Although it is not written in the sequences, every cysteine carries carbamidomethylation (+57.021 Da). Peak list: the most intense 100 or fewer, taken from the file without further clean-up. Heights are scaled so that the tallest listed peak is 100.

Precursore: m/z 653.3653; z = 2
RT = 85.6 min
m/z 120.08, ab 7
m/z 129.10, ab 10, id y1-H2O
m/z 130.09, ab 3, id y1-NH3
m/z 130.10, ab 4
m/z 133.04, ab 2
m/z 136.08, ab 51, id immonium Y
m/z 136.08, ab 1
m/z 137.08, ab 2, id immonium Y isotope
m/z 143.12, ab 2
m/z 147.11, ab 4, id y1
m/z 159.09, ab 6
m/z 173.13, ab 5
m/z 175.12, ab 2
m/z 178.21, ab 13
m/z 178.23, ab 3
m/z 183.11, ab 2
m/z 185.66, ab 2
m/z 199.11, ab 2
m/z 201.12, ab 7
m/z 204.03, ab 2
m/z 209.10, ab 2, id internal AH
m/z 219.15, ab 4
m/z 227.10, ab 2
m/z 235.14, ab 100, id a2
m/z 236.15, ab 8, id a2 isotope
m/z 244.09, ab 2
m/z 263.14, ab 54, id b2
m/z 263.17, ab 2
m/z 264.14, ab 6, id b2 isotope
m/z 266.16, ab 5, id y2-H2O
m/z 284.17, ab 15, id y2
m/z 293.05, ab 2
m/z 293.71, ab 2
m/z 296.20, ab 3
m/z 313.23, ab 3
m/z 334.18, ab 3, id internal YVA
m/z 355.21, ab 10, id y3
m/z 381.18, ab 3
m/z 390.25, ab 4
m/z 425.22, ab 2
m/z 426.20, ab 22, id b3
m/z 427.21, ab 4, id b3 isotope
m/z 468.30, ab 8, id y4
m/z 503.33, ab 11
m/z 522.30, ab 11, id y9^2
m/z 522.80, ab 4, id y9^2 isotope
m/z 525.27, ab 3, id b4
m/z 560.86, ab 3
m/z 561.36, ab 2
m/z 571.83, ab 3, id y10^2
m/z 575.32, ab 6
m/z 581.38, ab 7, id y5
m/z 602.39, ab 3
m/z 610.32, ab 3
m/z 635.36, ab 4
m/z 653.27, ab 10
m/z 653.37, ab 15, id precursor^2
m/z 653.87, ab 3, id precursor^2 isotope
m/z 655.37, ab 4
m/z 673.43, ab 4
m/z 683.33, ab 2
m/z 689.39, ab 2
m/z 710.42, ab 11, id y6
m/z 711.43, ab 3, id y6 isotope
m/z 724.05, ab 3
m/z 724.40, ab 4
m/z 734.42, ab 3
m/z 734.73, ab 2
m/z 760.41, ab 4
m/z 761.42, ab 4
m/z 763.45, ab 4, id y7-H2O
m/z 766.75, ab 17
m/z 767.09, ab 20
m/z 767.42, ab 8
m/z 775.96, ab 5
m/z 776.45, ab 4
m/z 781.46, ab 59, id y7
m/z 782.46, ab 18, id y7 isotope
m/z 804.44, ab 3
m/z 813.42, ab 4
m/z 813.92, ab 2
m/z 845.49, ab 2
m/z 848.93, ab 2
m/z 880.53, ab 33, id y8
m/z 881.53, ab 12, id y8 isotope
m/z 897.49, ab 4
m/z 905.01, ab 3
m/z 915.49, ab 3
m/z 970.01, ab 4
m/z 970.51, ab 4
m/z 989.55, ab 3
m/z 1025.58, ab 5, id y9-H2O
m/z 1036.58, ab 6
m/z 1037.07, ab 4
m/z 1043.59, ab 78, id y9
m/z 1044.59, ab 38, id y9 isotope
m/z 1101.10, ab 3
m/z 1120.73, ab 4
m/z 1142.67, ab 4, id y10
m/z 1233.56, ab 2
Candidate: YVYVAELLAHK
Certainty: 99%
Alternatives: none
Mods: none | Formula: C63H96N14O16 | Theoretical neutral mass: 1304.7129 Da | Backbone bonds with an ion: 10 of 10 | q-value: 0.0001 | Source protein: Paraoxonase (EGK_13925, A0A8J8YIF5) | Location: 234-244 | Species: Macaca mulatta | Residues whose order the peaks leave open: none

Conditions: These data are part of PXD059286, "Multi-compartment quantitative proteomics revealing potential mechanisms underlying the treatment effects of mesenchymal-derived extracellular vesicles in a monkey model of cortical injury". The sample originates from Macaca mulatta. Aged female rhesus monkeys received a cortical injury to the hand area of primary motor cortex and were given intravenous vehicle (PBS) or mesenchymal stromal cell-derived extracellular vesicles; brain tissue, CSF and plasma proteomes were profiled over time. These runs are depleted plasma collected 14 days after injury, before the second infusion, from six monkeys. Experimental condition: material: depleted plasma; health: cortical injury of primary motor cortex; time: 14 days after injury (before second infusion). Protein digestion was performed with trypsin. The spectra come from Orbitrap Fusion Lumos, and fragmentation was by HCD.